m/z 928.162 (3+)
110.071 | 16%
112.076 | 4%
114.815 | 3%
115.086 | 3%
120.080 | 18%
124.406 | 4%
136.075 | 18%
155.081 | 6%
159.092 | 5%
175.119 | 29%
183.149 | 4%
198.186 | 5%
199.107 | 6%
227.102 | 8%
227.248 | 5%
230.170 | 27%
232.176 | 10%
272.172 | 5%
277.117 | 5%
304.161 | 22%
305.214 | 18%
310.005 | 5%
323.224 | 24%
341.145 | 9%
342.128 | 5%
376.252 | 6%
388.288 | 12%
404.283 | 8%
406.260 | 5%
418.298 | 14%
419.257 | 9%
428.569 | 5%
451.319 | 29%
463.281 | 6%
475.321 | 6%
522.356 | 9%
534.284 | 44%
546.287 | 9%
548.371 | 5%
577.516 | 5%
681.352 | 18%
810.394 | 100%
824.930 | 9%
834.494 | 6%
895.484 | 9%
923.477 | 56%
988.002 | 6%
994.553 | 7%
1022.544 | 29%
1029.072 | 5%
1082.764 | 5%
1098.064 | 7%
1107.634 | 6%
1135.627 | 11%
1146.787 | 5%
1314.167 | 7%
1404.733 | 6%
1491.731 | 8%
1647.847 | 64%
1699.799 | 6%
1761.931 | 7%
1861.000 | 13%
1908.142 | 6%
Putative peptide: (tmtpro)-NDFEIVLPENAEK(tmtpro)ELEER
Confidence: 0.99
Calculated monoisotopic mass: 2781.4682 Da
Intensity explained: 58%
Bond coverage: 11 of 17
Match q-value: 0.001
Precursor neutral mass: 2781.464 Da
Annotation:
110.071 | 16% "none"
112.076 | 4% "none"
114.815 | 3% "none"
115.086 | 3% "none"
120.080 | 18% "immonium F"
124.406 | 4% "none"
136.075 | 18% "none"
155.081 | 6% "none"
159.092 | 5% "none"
175.119 | 29% "y1"
183.149 | 4% "none"
198.186 | 5% "none"
199.107 | 6% "int(PE-CO)"
227.102 | 8% "int(PE)"
227.248 | 5% "none"
230.170 | 27% "none"
232.176 | 10% "none"
272.172 | 5% "none"
277.117 | 5% "int(FE)"
304.161 | 22% "y2"
305.214 | 18% "tag ion"
310.005 | 5% "none"
323.224 | 24% "none"
341.145 | 9% "int(PEN)"
342.128 | 5% "none"
376.252 | 6% "none"
388.288 | 12% "none"
404.283 | 8% "none"
406.260 | 5% "none"
418.298 | 14% "none"
419.257 | 9% "b1"
428.569 | 5% "none"
451.319 | 29% "none"
463.281 | 6% "none"
475.321 | 6% "none"
522.356 | 9% "none"
534.284 | 44% "b2"
546.287 | 9% "y4"
548.371 | 5% "none"
577.516 | 5% "none"
681.352 | 18% "b3"
810.394 | 100% "b4"
824.930 | 9% "none"
834.494 | 6% "none"
895.484 | 9% "a5"
923.477 | 56% "b5"
988.002 | 6% "none"
994.553 | 7% "a6"
1022.544 | 29% "b6"
1029.072 | 5% "none"
1082.764 | 5% "none"
1098.064 | 7% "none"
1107.634 | 6% "y6"
1135.627 | 11% "b7"
1146.787 | 5% "none"
1314.167 | 7% "none"
1404.733 | 6% "y9-NH3"
1491.731 | 8% "none"
1647.847 | 64% "y11"
1699.799 | 6% "none"
1761.931 | 7% "none"
1861.000 | 13% "none"
1908.142 | 6% "none"

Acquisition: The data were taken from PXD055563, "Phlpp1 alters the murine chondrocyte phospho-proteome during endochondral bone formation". The biological source of the sample is Mus musculus. Experimental condition: material: chondrocytes; extract: total protein (unenriched); fraction: 05. Proteolysis was carried out with trypsin. Measured on Orbitrap Fusion Lumos.